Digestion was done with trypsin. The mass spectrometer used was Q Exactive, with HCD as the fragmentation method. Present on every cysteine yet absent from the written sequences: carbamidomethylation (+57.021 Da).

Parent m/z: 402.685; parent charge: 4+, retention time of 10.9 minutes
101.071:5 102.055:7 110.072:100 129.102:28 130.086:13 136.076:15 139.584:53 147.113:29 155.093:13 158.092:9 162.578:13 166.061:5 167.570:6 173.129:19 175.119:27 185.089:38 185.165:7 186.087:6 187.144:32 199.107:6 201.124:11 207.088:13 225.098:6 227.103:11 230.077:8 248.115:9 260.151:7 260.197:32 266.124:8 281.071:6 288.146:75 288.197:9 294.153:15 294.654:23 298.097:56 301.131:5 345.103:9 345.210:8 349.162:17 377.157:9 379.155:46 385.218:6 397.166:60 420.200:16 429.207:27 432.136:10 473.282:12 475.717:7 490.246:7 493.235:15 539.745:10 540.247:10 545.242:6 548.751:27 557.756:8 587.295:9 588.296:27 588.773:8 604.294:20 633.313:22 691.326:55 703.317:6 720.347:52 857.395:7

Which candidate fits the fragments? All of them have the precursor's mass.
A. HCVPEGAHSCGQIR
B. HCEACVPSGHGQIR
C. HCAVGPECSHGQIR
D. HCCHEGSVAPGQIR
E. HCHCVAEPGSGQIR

HCVPEGAHSCGQIR, option A.

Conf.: 99%
Fragment ions: 110.07 H immonium; 397.17 b3; 298.10 b2; 720.35 y6; 379.16 b10^3+; 429.21 y7^2+; 548.75 y10-H2O^2+; 175.12 y1; 633.31 y5; 420.20 y7-H2O^2+; 493.24 y9^2+; 207.09 int. HS-H2O; 473.28 y4; 227.10 int. PE; 288.20 y2; 158.09 y1-NH3; 266.12 int. GAH; 557.76 y10^2+; 857.40 y7; 102.06 E immonium; 186.09 int. GQ; 225.10 int. HS; 199.11 int. PE-CO; 703.32 y6-NH3; 101.07 Q immonium